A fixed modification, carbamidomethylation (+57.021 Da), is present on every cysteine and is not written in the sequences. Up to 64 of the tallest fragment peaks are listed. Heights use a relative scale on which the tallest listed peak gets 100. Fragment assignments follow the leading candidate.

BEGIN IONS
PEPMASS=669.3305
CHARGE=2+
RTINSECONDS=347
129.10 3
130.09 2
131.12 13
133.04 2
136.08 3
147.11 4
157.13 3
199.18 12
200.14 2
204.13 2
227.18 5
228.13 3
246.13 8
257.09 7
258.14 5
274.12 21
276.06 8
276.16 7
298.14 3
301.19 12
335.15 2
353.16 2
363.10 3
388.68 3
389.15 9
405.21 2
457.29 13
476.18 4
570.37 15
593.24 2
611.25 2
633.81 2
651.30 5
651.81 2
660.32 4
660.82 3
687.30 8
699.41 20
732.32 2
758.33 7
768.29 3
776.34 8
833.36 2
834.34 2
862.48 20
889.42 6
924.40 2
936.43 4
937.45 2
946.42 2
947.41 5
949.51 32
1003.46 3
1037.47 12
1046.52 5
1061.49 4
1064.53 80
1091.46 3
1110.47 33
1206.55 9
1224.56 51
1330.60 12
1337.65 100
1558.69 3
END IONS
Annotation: 147.11 -> y1, 204.13 -> y2, 301.19 -> y3, 457.29 -> y4, 570.37 -> y5, 699.41 -> y6, 862.48 -> y7, 949.51 -> y8, 1064.53 -> y9, 1224.56 -> y10, 274.12 -> b2, 389.15 -> b3, 476.18 -> b4, 768.29 -> b6, 1037.47 -> b8, 129.10 -> y1-H2O, 130.09 -> y1-NH3, 1046.52 -> y9-H2O, 1206.55 -> y10-H2O, 246.13 -> a2, 660.32 -> parent-H2O 2+, 660.82 -> parent-NH3 2+, 1337.65 -> parent, 276.06 -> int CD, 363.10 -> int CDS, 133.04 -> imm(C(cam)), 136.08 -> imm(Y)
Ranking:
- LCDSYEIRPGK [very strong]
Modified residues: only the fixed ones
Chemical formula: C57H92N16O19S
Precursor error: +1.4 ppm
Bond coverage: 10 of 10
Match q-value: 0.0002
Observed mass: 1336.646 Da

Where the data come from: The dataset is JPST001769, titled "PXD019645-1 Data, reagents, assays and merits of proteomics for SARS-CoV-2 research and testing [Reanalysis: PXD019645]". The protein sample was treated with trypsin for digestion. The data come from Orbitrap Fusion Lumos.